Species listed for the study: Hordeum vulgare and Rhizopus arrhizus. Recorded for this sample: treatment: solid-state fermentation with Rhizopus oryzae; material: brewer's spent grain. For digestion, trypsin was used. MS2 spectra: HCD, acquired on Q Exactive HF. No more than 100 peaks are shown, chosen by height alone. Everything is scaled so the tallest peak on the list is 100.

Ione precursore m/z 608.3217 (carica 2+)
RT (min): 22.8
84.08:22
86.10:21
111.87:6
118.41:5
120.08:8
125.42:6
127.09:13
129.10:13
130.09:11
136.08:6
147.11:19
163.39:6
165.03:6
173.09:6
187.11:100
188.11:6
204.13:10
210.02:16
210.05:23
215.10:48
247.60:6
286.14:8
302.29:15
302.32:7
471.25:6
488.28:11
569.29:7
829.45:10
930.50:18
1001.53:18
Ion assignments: 147.11 y1, 488.28 y4, 829.45 y7, 930.50 y8, 1001.53 y9, 215.10 b2, 286.14 b3, 129.10 y1-H2O, 130.09 y1-NH3, 471.25 y4-NH3, 187.11 a2, 173.09 int(AT), 84.08 imm K-NH3, 86.10 imm L/I, 188.11 a2+i
Proposed peptide: DVATNNLNNLK (99%)
Mods: none | Chemical formula: C50H86N16O19 | Theoretical neutral mass: 1214.6255 Da | Error: +2.7 ppm | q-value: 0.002 | Protein: Uncharacterized protein (G6F51_001765, A0A9P6YLE3) | Position in protein: 160-170 | Precursor neutral mass: 1214.629 Da | Order not shown by the fragments: D1-V2, N5-L7, N8-L10